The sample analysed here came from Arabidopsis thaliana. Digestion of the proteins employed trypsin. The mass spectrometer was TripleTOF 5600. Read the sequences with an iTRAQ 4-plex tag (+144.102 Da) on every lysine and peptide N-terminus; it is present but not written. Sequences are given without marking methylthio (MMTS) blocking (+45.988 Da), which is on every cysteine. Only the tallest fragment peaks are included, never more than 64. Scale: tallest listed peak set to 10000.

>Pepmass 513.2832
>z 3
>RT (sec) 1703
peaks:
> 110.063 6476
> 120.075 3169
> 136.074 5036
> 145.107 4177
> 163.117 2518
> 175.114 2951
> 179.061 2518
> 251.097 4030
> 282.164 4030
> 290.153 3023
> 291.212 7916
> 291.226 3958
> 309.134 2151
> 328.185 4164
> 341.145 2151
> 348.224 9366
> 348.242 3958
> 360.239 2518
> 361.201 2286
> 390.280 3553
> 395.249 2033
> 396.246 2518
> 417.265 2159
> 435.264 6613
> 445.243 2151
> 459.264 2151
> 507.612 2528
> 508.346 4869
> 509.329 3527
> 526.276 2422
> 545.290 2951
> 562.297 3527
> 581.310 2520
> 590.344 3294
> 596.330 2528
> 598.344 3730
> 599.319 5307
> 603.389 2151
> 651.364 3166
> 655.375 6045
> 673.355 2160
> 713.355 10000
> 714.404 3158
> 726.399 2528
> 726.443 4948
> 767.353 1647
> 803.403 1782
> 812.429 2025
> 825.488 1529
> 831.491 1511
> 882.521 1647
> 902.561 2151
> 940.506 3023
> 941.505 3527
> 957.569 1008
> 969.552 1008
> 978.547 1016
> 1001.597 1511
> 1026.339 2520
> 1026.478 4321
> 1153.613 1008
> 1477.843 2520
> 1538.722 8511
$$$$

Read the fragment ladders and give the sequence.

The precursor has m/z 513.2832 and charge 3+, which gives a neutral mass of 1536.828 Da.

The y-ion series, read from the C-terminus, with a start of 19.018 (water plus a proton):
y1 291.212: +272.194 = K(+144.10)
y2 348.242: +57.030 = G
y3 435.264: +87.022 = S
y4 598.344: +163.080 = Y
y5 713.355: +115.011 = D
y6 812.429: +99.074 = V
Difference between MH+ and the last y ion: 725.41 = unidentified residues

Take a proton (1.007) as the start and read the b series from the N-terminus:
b1 282.164: +281.157 = H with the terminal +144.10
b2 395.249: +113.085 = L/I
b3 508.346: +113.097 = L/I
b4 655.375: +147.029 = M(+15.99)
b5 726.399: +71.024 = A
b7 940.506: +214.107 = a mass that would fit D + V

The peptide that matches is HLIM(+15.99)AVDYSGK, with a calculated mass of 1536.821 Da. Telling L from I takes more than these masses.

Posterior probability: 99%
Annotated peaks: 291.212 = y1 +K | 348.242 = y2 +G | 435.264 = y3 +S | 598.344 = y4 +Y | 713.355 = y5 +D | 812.429 = y6 +V | 282.164 = b1 +H | 395.249 = b2 +L | 508.346 = b3 +I | 655.375 = b4 +M(+15.99) | 328.185 = b4²⁺ | 726.399 = b5 +A | 825.488 = b6 +V | 940.506 = b7 +D | 417.265 = y3-H2O | 581.310 = y4-NH3 | 507.612 = prec-NH3³⁺ | 136.074 = immonium Y | 941.505 = b7 13C